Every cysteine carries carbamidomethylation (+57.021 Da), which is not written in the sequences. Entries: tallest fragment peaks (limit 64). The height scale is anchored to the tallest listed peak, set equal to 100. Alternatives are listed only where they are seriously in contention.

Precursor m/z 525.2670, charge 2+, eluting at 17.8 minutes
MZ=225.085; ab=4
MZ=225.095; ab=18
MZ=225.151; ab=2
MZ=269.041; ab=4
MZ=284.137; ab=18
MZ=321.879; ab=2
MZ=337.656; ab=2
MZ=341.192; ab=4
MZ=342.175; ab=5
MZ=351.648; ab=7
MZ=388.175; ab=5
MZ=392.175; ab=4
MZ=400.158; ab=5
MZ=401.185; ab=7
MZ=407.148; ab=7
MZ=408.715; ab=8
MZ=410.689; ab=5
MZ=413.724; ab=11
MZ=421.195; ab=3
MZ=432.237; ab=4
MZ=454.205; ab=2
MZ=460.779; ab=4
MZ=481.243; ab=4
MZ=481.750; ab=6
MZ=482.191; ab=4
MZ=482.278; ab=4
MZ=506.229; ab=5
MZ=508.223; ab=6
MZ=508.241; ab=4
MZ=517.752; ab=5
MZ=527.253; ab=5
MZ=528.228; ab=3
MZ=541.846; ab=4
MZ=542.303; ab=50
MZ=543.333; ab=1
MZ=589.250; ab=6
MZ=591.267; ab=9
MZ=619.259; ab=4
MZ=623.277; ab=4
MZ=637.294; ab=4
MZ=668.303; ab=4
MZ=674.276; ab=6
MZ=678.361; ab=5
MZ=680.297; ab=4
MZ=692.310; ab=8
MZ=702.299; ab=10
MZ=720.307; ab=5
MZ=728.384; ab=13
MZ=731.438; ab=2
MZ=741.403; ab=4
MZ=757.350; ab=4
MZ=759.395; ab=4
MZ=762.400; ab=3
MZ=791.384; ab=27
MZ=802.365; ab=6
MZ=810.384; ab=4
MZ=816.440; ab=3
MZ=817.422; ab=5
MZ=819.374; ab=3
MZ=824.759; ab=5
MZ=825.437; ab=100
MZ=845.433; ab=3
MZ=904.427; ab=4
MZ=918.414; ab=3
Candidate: SHPWPGNVR - firm, 98%
Formula: C47H68N16O12
Precursor error: -0.8 ppm
Cleavages seen: 4 of 8
Protein's organism: Caulobacter vibrioides
Observed mass: 1048.519 Da
Peak identities:
ion	m/z
y5	542.303
y6	728.384
y7	825.437
y8^2+	481.750
b2	225.095
b4	508.223
internal-HPW	421.195

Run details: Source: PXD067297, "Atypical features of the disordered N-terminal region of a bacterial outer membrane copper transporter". Sample source (organism): Caulobacter vibrioides NA1000. Conditions of this sample: strain: NA1000; medium: PYE. The proteins were cleaved with trypsin. These spectra were measured on timsTOF Pro.